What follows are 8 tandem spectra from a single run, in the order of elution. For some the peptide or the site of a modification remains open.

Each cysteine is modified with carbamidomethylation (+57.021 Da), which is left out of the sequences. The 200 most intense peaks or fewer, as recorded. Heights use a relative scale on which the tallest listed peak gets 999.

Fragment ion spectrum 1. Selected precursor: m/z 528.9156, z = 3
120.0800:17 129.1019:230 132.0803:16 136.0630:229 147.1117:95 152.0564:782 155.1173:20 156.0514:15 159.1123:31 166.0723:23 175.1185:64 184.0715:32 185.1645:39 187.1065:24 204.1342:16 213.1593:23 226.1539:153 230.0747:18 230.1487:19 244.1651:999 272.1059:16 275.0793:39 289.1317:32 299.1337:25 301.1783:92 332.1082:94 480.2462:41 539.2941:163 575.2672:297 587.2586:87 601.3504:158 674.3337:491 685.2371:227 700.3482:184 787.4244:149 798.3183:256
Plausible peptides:
- KCS(+79.97)TQLLVSEDPK - likely, 80%
- KCST(+79.97)QLLVSEDPK - unlikely, 20%
The site of the modification is ambiguous.
Ions assigned, taking the likeliest candidate:
- y1-H2O+, 129.1019
- b2-H2O++, 136.0630
- y1+, 147.1117
- int(VS-CO), 159.1123
- int(LV-CO), 185.1645
- int(VS), 187.1065
- int(LV), 213.1593
- y2-H2O+, 226.1539
- y2+, 244.1651
- b2-NH3+, 272.1059
- b2+, 289.1317
- int(SED), 332.1082
- y5+, 575.2672
- b5-H3PO4+, 587.2586
- y6+, 674.3337
- b5+, 685.2371
- b6-H3PO4+, 700.3482
- y7+, 787.4244
- b6+, 798.3183

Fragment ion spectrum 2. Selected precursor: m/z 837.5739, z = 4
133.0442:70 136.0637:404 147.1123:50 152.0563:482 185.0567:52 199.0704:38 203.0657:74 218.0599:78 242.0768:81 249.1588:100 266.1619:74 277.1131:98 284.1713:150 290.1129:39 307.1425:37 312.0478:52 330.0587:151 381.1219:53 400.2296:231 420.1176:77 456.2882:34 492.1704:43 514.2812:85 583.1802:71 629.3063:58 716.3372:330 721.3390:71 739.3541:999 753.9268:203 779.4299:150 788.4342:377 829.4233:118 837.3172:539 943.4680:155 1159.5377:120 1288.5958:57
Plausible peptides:
- DSGCYIS(+79.97)SGNS(+79.97)DNGKEDLESENLSDMVHK - unlikely, 30%
- DSGCYIS(+79.97)S(+79.97)GNSDNGKEDLESENLSDMVHK - unlikely, 30%
- DSGCYISS(+79.97)GNS(+79.97)DNGKEDLESENLSDMVHK - unlikely, 25%
The site of the modification is ambiguous.
Ions assigned, taking the likeliest candidate:
- imm(C(cam)), 133.0442
- y1+, 147.1123
- b2-H2O+, 185.0567
- b2+, 203.0657
- b3-H2O+, 242.0768
- y2-H2O+, 266.1619
- y2+, 284.1713
- int(GCY), 381.1219
- b4+, 420.1176
- y4+, 514.2812
- b5+, 583.1802
- y5+, 629.3063
- y6+, 716.3372
- y7+, 829.4233
- y8+, 943.4680
- y10+, 1159.5377

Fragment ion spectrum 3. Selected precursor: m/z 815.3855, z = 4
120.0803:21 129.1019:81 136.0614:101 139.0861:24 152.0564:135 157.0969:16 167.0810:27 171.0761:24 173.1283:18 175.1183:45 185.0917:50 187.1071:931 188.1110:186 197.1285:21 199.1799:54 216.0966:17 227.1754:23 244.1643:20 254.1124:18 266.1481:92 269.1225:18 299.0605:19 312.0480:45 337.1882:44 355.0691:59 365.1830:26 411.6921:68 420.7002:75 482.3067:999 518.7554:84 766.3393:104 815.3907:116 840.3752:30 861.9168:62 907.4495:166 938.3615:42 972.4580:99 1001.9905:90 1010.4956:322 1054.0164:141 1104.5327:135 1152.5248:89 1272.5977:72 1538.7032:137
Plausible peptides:
- S(+79.97)PVKPM(+15.99)DSITSPSIAELHNSVTNCDPPLR - likely, 75%
- SPVKPM(+15.99)DS(+79.97)ITSPSIAELHNSVTNCDPPLR - unlikely, 10%
The site of the modification is ambiguous.
Ions assigned, taking the likeliest candidate:
- int(SP-CO), 157.0969
- b2-H3PO4+, 167.0810
- y1+, 175.1183
- int(SP), 185.0917
- int(SV), 187.1071
- int(SV) M+1, 188.1110
- int(PV), 197.1285
- int(TN), 216.0966
- b3-H3PO4+, 266.1481
- b8-H3PO4++, 420.7002
- y4+, 482.3067
- y15++, 861.9168
- b8+, 938.3615
- y8+, 972.4580
- b19-H3PO4++, 1001.9905
- y18++, 1010.4956
- y19++, 1054.0164
- y20++, 1104.5327
- y11+, 1272.5977

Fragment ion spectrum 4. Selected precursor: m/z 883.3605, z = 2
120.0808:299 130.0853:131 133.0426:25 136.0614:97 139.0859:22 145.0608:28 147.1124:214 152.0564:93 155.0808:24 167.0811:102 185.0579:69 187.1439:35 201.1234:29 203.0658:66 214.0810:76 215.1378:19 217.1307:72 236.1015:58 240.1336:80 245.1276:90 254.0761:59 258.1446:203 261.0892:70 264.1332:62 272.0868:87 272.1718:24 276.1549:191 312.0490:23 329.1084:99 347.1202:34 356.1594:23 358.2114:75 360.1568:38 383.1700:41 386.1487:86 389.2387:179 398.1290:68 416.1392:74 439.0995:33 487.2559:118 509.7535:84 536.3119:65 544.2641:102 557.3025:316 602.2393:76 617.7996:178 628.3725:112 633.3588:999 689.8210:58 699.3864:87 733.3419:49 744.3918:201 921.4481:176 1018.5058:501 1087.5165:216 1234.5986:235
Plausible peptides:
- DSSGSFS(+79.97)PCQPFLEK - confident, 99%
Modifications: phosphorylation on S7 | Calculated mass: 1764.7066 Da | Precursor error: -0.1 ppm
Ions assigned:
- imm(F), 120.0808
- y1-NH3+, 130.0853
- imm(C(cam)), 133.0426
- int(SG), 145.0608
- y1+, 147.1124
- b2-H2O+, 185.0579
- b2+, 203.0658
- int(PF), 245.1276
- y2-H2O+, 258.1446
- b3-H2O+, 272.0868
- y2+, 276.1549
- b4-H2O+, 329.1084
- b4+, 347.1202
- int(PFL), 358.2114
- int(PCQ), 386.1487
- y3+, 389.2387
- b5-H2O+, 416.1392
- int(PFLE), 487.2559
- y8++, 509.7535
- y4+, 536.3119
- y9-H3PO4++, 544.2641
- y10-H3PO4++, 617.7996
- y5+, 633.3588
- y12-H3PO4++, 689.8210
- y13-H3PO4++, 733.3419
- y6-NH3+, 744.3918
- y7+, 921.4481
- y8+, 1018.5058
- y9-H3PO4+, 1087.5165
- y10-H3PO4+, 1234.5986

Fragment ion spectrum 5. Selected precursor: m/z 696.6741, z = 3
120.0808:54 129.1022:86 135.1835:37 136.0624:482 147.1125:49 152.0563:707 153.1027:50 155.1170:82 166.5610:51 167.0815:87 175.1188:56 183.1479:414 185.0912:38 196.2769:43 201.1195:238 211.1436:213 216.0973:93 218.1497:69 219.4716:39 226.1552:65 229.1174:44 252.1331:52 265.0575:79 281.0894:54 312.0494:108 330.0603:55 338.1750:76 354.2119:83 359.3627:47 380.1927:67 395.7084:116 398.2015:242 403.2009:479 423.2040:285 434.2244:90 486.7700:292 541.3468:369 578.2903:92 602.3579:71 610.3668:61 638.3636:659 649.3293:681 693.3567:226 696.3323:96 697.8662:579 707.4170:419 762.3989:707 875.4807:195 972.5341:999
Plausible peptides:
- SLSQPT(+79.97)PPPMPILSQSEAK - possible, 40%
- SLS(+79.97)QPTPPPMPILSQSEAK - unlikely, 25%
- S(+79.97)LSQPTPPPMPILSQSEAK - unlikely, 20%
The site of the modification is ambiguous.
Ions assigned, taking the likeliest candidate:
- y1-H2O+, 129.1022
- y1+, 147.1125
- y2+, 218.1497
- b4-H2O+, 398.2015
- int(PPPM), 423.2040
- y4+, 434.2244
- y9++, 486.7700
- b7-H3PO4+, 693.3567
- y7+, 762.3989
- y8+, 875.4807
- y9+, 972.5341

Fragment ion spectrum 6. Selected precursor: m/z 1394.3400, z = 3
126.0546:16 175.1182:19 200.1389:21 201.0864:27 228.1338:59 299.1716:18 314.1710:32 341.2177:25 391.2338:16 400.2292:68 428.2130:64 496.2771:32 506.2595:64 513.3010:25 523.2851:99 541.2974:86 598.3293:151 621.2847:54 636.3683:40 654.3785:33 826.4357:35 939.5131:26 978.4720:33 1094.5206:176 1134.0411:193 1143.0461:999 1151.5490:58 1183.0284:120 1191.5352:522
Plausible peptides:
- EALNIIGDISTSTVSTPVPPPVDDTWLQSASSHS(+79.97)PTPQR - possible, 50%
- EALNIIGDISTSTVSTPVPPPVDDTWLQSASS(+79.97)HSPTPQR - unlikely, 20%
- EALNIIGDISTSTVSTPVPPPVDDTWLQSAS(+79.97)SHSPTPQR - unlikely, 15%
The site of the modification is ambiguous.
Ions assigned, taking the likeliest candidate:
- y1+, 175.1182
- int(LN-CO), 200.1389
- b2+, 201.0864
- int(LN), 228.1338
- int(ALN), 299.1716
- b3+, 314.1710
- int(LNI), 341.2177
- int(PVPP), 391.2338
- y3+, 400.2292
- b4+, 428.2130
- int(PPPVD), 506.2595
- a5+, 513.3010
- b5-H2O+, 523.2851
- b5+, 541.2974
- y5+, 598.3293
- int(PPPVDD), 621.2847
- b6-H2O+, 636.3683
- b6+, 654.3785
- b8+, 826.4357
- b9+, 939.5131
- y9-H3PO4+, 978.4720
- y20-H3PO4++, 1094.5206
- y21-H3PO4++, 1143.0461
- y21-H2O++, 1183.0284

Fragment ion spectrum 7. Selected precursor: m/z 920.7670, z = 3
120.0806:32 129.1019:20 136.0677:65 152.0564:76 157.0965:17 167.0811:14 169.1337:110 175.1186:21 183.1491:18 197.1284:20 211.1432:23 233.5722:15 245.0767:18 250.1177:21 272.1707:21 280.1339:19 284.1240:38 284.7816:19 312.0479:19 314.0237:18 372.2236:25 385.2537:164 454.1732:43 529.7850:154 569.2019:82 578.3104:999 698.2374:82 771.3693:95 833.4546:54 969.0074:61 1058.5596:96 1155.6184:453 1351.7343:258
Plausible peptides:
- EDPIY(+79.97)DEPEGLAPVPPQGLYDLPR - probable, 90%
Modifications: phosphorylation on Y5 | Calculated mass: 2759.2731 Da | Precursor error: +2.2 ppm
Ions assigned:
- int(PV-CO), 169.1337
- y1+, 175.1186
- int(PI-CO), 183.1491
- int(PV), 197.1284
- int(PI), 211.1432
- b2+, 245.0767
- y2+, 272.1707
- int(PEG), 284.1240
- y3+, 385.2537
- int(PIY(+79.97)), 454.1732
- y9++, 529.7850
- int(DPIY(+79.97)), 569.2019
- y10++, 578.3104
- b5+, 698.2374
- y7+, 833.4546
- y9+, 1058.5596
- y10+, 1155.6184
- y12+, 1351.7343

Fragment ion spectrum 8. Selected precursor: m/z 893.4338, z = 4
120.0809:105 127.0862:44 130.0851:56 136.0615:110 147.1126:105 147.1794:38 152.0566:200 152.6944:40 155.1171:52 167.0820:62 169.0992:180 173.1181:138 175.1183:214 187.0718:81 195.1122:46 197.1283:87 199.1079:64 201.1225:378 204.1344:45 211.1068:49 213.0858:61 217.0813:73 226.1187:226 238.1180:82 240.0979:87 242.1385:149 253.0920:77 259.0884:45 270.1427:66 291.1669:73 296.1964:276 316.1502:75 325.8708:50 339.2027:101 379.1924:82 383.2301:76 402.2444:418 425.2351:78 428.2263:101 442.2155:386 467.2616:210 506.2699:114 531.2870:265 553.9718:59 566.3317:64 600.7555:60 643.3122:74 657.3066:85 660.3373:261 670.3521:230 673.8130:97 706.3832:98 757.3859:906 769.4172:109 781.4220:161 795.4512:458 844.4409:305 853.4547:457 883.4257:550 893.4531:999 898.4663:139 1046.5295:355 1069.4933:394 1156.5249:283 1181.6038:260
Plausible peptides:
- LSLSPALQDALHTFPQLQVEQSGEGS(+79.97)PEEGAVR - probable, 90%
Modifications: phosphorylation on S26 | Calculated mass: 3569.7039 Da | Precursor error: +0.6 ppm
Ions assigned:
- imm(F), 120.0809
- y3++, 173.1181
- y1+, 175.1183
- int(DA), 187.0718
- b2+, 201.1225
- int(PQ), 226.1187
- b3-H2O+, 296.1964
- int(PQL), 339.2027
- y7++, 379.1924
- b4-H2O+, 383.2301
- y4+, 402.2444
- y9-H3PO4++, 442.2155
- int(PQLQ), 467.2616
- y5+, 531.2870
- int(PQLQV), 566.3317
- y6-NH3+, 643.3122
- y6+, 660.3373
- y7+, 757.3859
- y9-H3PO4+, 883.4257
- y11-H3PO4+, 1069.4933
- y12-H3PO4+, 1156.5249

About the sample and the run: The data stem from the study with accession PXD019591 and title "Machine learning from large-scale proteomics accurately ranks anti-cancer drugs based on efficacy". Biological source: Homo sapiens. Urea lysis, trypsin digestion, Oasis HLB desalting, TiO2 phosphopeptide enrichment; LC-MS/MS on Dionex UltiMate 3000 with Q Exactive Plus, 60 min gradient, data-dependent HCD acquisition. Protease used: trypsin. Instrument | Q Exactive Plus.